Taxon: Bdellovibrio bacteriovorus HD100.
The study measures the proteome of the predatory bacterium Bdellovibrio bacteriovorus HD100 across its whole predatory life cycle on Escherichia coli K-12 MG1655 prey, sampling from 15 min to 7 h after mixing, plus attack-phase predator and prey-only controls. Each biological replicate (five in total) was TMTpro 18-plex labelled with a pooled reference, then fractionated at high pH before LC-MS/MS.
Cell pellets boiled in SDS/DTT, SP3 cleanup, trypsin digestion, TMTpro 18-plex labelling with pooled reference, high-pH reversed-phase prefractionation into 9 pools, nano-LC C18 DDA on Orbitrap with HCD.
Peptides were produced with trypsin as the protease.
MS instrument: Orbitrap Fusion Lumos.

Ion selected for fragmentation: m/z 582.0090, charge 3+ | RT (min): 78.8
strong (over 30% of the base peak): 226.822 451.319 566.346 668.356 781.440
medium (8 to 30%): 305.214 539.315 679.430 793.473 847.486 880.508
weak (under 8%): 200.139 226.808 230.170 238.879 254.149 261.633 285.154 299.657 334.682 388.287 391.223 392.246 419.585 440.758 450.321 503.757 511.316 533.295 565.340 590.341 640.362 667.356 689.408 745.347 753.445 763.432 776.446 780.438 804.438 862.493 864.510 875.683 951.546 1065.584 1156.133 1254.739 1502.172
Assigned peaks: internal VAN = 285.154, cleaved tag = 305.214, b1+ = 392.246, y1+ = 451.319, a2+ = 511.316, b2+ = 539.315, y2+ = 566.346, a3+ = 640.362, b3+ = 668.356, y3+ = 679.430, a4+ = 753.445, b4-H2O+ = 763.432, y4-NH3+ = 776.446, b4+ = 781.440, y4+ = 793.473, y5-NH3+ = 847.486, b5-H2O+ = 862.493, y5+ = 864.510, b5+ = 880.508, b6+ = 951.546, b7+ = 1065.584
Ranked matches:
1) [TMTpro]-SFEIVANLDK[TMTpro] - confident
Elemental formula: C67[13C]14H132N14[15N]4O23
Theoretical neutral mass: 1743.0064 Da
Explained intensity: 78%
Bonds covered: 9 of 9
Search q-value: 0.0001
Source protein: Uncharacterized protein (Bd1960, Q6MLP7)
Order not fixed by the main ion series: none